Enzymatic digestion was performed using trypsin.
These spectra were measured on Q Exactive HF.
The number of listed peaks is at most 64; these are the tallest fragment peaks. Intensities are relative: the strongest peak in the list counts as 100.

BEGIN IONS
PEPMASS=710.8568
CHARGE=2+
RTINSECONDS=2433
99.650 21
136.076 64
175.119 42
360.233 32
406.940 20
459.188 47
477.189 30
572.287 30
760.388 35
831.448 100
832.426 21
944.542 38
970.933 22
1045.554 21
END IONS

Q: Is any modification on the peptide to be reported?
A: None.

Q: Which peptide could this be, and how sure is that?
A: DPYTIATSPDGKR, 99%

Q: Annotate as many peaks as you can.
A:
175.119	y1
360.233	y3
760.388	y7
1045.554	y10
477.189	b4
459.188	b4-H2O
136.076	imm Y

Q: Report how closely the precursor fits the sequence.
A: The computed m/z is 710.8570; the error is therefore -0.3 ppm.

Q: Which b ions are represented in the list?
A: b4.

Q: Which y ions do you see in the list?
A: y1, y3, y7 and y10.